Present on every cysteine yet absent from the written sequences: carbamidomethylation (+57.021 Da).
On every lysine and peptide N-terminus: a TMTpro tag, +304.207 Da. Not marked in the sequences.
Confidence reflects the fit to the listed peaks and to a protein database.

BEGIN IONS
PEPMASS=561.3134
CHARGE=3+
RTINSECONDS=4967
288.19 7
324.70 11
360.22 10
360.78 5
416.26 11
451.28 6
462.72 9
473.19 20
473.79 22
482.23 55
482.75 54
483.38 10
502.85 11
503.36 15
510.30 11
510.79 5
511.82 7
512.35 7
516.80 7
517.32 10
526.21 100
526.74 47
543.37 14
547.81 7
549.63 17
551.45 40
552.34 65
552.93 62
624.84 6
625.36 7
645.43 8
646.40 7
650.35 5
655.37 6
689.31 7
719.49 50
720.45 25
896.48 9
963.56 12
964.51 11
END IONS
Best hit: FVPAPDTSFGALR (confidence 99%)
Formula: C72[13C]7H121N17[15N]2O21
Theoretical neutral mass: 1680.9160 Da
Error: +1.4 ppm
Explained intensity: 29%
Bonds covered: 5 of 12
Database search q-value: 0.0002
Protein match: Cobyric acid synthase (cobQ, A0A291Q5K4)
Location: 449-461
Precursor neutral mass: 1680.918 Da
Residues the ladder does not order: F1-V2, P3-A4, P5-T7, S8-F9, G10-A11, L12-R13
Peak annotations:
288.19 → y2
360.22 → b4(2+)
416.26 → y4
482.23 → y9(2+)
516.80 → b7(2+)
551.45 → b2
624.84 → b9-H2O(2+)
650.35 → y6
719.49 → b4
720.45 → b4+i
963.56 → y9

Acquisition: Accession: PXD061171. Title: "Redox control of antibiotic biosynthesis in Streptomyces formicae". Organism of origin: Streptomyces formicae. Proteins were subjected to digestion with trypsin. Measured on Orbitrap Eclipse (CID). MS2 resolution: low (0.5 m/z tolerance).